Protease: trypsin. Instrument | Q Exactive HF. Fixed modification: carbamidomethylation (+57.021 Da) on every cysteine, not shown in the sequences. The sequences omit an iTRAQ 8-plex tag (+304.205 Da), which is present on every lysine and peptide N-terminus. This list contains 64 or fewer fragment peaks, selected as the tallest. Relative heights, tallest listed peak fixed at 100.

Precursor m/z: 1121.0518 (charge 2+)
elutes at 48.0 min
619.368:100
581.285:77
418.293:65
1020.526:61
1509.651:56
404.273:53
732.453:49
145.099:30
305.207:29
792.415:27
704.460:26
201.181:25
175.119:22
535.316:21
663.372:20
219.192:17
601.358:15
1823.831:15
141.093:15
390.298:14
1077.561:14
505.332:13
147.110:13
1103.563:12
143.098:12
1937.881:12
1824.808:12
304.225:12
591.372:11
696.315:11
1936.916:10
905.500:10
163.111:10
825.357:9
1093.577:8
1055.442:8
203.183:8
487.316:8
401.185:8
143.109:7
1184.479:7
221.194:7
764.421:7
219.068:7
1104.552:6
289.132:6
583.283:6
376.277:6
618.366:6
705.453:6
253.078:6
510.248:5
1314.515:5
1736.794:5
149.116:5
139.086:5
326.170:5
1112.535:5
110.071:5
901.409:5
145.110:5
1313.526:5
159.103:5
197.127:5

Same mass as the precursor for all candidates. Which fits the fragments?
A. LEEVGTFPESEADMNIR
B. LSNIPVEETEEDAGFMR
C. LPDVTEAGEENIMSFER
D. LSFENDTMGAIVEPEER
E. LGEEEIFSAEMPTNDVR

B fits best. Match counts for b and y ions: 3 for A, 15 for B, 3 for C, 5 for D and 3 for E.

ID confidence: very strong
Fragment ions:
y1 175.119
PV internal 197.127
y2-NH3 289.132
PVE internal 326.170
a1 390.298
b1 418.293
b2-H2O 487.316
b2 505.332
y4 510.248
y5 581.285
a3 591.372
b3-H2O 601.358
b3 619.368
y6 696.315
a4 704.460
b4 732.453
y7 825.357
y9 1055.442
precursor-NH3++ 1112.535
y10 1184.479
y11 1313.526
y13 1509.651
y15 1736.794
y16 1823.831